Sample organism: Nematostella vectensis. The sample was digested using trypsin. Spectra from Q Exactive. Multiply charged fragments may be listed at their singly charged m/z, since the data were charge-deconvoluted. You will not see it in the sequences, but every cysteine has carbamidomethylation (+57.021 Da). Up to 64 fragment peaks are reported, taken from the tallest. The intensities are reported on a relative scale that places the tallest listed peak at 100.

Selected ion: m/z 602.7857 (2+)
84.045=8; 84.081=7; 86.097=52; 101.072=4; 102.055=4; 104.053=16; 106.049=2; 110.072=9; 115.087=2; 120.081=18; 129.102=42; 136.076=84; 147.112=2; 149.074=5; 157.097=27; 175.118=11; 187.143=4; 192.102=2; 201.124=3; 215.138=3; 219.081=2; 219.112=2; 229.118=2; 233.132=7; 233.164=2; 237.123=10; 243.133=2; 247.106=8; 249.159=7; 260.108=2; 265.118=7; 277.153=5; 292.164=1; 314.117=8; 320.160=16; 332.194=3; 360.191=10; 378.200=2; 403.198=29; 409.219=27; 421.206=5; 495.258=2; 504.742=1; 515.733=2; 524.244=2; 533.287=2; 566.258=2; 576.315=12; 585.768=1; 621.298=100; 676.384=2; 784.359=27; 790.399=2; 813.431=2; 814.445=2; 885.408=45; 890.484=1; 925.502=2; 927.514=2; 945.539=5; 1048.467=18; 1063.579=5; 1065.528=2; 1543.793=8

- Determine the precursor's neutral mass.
  It is 1203.557 Da, since (m/z − 1.00728) × 2 gives that value.

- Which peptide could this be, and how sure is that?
  1) (carb)-LYTYPDSFR 85%
2) something else 15%

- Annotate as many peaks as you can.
  86.10 = immonium L/I, 120.08 = immonium F, 129.10 = a(1), 136.08 = immonium Y, 157.10 = b(1), 175.12 = y(1), 237.12 = int YT-CO, 247.11 = int YT-H2O, 265.12 = int YT, 292.16 = a(2), 320.16 = b(2), 403.20 = b(3)-H2O, 409.22 = y(3), 421.21 = b(3), 515.73 = y(8)-H2O++, 524.24 = y(4), 566.26 = b(4)-H2O, 621.30 = y(5), 784.36 = y(6), 885.41 = y(7), 1048.47 = y(8)

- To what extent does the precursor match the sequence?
  The m/z calculates to 602.7853, so the error is +0.7 ppm.